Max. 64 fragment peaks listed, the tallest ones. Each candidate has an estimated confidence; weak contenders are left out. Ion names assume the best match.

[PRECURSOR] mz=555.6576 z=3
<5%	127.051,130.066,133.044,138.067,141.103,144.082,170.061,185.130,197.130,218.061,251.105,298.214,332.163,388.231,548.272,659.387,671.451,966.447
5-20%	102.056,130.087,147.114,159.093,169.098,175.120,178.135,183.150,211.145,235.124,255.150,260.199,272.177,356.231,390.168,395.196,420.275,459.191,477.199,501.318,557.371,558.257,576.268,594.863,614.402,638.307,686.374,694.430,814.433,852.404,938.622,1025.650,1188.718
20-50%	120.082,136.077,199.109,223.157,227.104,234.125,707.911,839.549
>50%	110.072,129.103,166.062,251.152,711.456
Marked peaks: 102.06 (immonium E), 110.07 (immonium H), 136.08 (immonium Y), 175.12 (y1), 183.15 (internal PL-CO), 199.11 (internal PE-CO), 211.15 (internal PL), 223.16 (a2), 227.10 (internal PE), 251.11 (internal YS), 251.15 (b2), 356.23 (y6^2), 388.23 (y3), 390.17 (internal PEY), 420.28 (y7^2), 477.20 (internal PEYS), 501.32 (y4), 576.27 (internal PEYSV), 594.86 (y10^2), 614.40 (y5), 659.39 (y11^2), 694.43 (y6-NH3), 707.91 (y12^2), 711.46 (y6), 839.55 (y7), 938.62 (y8), 1025.65 (y9), 1188.72 (y10)
Ranked matches: {"IHPEYSVKPLLNVR": "firm"}
Modified residues: none
Elemental formula: C77H125N21O20
Share of listed intensity explained: 57%
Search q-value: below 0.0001
Source protein: Vacuolar transporter chaperone (VTC3, A0A1D8PSJ6)
Observed mass: 1663.951 Da
Residues whose order the peaks leave open: I1-H2, N12-V13

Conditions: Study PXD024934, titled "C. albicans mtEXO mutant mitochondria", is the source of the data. The sample is from Candida albicans. The proteins were cleaved with trypsin. Data were collected with HCD fragmentation on LTQ Orbitrap Elite.